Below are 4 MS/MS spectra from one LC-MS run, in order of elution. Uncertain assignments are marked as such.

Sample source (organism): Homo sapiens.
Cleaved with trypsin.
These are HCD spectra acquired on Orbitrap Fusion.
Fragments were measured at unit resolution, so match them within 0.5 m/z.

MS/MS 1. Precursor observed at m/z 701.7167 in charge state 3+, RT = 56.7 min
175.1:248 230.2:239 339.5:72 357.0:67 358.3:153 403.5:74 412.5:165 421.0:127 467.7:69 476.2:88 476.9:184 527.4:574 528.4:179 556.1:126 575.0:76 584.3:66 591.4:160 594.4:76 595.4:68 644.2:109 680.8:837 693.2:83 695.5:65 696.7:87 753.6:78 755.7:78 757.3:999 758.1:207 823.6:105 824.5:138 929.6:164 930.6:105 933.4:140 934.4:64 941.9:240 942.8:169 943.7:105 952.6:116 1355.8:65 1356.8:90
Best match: no reliable match

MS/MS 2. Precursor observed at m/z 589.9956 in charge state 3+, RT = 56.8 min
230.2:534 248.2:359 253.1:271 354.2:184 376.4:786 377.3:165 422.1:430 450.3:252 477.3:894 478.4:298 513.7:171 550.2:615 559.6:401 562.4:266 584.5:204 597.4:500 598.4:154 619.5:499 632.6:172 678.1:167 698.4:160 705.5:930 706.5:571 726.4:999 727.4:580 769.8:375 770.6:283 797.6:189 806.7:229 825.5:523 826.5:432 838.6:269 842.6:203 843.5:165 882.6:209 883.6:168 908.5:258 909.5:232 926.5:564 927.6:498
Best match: no confident match

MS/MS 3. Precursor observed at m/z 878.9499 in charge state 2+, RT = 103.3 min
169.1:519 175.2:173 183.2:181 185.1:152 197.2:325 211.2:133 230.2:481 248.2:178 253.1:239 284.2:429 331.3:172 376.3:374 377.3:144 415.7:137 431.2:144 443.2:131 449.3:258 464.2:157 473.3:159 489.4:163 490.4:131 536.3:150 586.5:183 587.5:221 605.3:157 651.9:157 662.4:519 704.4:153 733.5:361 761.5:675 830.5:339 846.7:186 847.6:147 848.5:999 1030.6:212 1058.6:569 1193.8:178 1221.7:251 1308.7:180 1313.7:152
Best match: not identified

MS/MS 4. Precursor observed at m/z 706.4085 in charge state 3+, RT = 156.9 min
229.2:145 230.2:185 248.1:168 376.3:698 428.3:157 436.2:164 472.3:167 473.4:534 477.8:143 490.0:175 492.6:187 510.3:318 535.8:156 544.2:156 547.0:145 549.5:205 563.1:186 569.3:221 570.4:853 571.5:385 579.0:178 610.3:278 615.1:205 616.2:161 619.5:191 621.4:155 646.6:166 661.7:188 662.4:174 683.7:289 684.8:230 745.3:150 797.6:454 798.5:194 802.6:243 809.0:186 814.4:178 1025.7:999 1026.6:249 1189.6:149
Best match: (tmt)-VYTGFLDYFVLPPK(tmt)
Match confidence: 80%
Assignments:
y1	376.3
y2	473.4
y3	570.4
y4	683.7
y7²⁺	547.0
b2	492.6
b5	797.6
b7	1025.7
y3 iso1	571.5
b5 iso1	798.5
b7 iso1	1026.6